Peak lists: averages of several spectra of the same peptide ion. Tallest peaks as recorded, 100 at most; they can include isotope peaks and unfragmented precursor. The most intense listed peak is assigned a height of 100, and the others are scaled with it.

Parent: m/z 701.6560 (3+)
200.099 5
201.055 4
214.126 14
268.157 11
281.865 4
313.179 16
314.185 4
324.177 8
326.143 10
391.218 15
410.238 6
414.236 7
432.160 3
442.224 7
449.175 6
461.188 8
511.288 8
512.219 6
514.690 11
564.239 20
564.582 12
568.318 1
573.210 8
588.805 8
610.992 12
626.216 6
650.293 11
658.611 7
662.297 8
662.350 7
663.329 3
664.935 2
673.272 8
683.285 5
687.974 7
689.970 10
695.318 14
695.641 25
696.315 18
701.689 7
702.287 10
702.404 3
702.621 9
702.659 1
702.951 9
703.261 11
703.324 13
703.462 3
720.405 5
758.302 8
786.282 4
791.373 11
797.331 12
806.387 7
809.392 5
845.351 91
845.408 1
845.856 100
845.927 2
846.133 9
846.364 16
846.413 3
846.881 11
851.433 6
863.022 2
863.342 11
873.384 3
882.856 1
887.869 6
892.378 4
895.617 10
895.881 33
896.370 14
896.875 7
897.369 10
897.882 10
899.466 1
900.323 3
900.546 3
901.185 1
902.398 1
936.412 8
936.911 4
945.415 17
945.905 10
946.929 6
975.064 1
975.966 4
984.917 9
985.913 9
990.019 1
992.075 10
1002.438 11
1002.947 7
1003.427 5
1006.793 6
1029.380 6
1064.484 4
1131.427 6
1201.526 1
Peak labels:
  662.350 y5
  791.373 y6 +E
  1064.484 y8 +C(cam)I
  1201.526 y9 +H
  845.351 y14²⁺
  895.881 y15²⁺ +T
  945.415 y16²⁺ +V
  1002.438 y17²⁺ +N
  214.126 b2 +VN
  313.179 b3 +V
  414.236 b4 +T
  511.288 b5 +P
  568.318 b6 +G
  902.398 b9 +SSC(cam)
  936.412 y16-H2O²⁺
  882.856 b16-NH3²⁺
  695.641 p-H2O³⁺
  314.185 b3 isotope
  845.856 y14²⁺ isotope
  846.364 y14²⁺ 2nd isotope
  896.370 y15²⁺ isotope
  896.875 y15²⁺ 2nd isotope
  897.369 y15²⁺ 3rd isotope
  936.911 y16-H2O²⁺ isotope
  945.905 y16²⁺ isotope
  1002.947 y17²⁺ isotope
Assignment: VNVTPGSSC(cam)HC(cam)IEPGWFR (0.99)
Modified residues: carbamidomethylation on C9 and carbamidomethylation on C11; Explained intensity: 45%; Bond coverage: 10 of 17; Residues the ladder does not order: S7-C9, C11-I12, P14-R18

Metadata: The biological source of the sample is Zea mays. The method of fragmentation was CID.